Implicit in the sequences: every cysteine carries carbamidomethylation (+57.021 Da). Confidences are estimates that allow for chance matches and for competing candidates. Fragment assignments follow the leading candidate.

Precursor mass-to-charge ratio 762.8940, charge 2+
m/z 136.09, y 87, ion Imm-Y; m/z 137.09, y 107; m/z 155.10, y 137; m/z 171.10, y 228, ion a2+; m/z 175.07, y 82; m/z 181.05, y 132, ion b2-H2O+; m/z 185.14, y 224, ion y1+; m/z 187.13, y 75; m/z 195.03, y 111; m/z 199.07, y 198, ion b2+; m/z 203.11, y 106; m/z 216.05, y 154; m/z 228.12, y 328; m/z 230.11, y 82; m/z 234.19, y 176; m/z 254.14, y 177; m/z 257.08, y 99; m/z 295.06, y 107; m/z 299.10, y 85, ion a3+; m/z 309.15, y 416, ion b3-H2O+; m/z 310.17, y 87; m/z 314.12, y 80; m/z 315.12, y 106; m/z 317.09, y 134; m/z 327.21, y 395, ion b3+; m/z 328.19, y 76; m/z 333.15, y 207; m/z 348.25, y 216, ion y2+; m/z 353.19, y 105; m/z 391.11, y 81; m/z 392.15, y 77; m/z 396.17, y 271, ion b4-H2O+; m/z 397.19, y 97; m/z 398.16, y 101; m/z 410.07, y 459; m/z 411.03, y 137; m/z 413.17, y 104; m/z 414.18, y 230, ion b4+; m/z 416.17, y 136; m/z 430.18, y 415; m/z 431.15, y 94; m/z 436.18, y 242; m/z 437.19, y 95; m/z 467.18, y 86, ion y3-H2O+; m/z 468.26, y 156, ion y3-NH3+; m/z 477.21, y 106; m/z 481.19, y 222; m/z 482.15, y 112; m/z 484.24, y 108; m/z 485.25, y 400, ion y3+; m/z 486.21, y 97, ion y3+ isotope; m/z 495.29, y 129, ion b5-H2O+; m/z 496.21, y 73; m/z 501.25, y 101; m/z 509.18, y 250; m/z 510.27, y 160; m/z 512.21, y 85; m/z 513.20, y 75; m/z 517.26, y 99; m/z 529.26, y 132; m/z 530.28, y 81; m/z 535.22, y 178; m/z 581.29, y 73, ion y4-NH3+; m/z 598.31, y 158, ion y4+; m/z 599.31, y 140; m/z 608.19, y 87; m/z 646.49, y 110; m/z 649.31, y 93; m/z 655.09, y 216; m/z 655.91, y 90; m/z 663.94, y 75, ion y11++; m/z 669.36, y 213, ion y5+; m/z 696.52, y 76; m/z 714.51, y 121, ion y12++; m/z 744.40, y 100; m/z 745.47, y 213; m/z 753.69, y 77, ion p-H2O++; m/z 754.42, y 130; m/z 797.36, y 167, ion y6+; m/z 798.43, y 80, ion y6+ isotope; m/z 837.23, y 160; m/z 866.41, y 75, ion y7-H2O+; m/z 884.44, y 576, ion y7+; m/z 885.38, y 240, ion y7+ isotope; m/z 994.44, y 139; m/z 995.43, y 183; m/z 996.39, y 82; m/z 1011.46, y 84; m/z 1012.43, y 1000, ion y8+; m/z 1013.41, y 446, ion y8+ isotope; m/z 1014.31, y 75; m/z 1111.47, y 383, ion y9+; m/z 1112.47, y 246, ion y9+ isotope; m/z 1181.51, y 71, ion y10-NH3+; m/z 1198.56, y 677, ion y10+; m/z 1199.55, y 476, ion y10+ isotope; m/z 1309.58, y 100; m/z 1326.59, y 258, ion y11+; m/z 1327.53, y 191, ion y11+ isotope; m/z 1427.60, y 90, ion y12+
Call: PTQSVQSQALHYR[Label:13C(6)15N(4)], 99%
Modified residues: a heavy SILAC label on R13
Chemical formula: C59[13C]6H103N17[15N]4O21
Monoisotopic mass: 1523.7720 Da
Precursor mass error: +0.9 ppm
Explained intensity: 52%
Backbone bonds with an ion: 12 of 12
Protein: Serine/threonine-protein kinase TAO3 (TAOK3, Q9H2K8)
Residues: 418-430
Species: Homo sapiens
Precursor neutral mass: 1523.773 Da

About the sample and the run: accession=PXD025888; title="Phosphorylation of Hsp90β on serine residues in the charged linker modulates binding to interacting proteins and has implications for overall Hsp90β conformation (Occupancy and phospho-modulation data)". Organism of origin: Homo sapiens. The peptides were measured on Orbitrap Fusion. Low-resolution MS/MS; allow 0.5 m/z on fragment masses.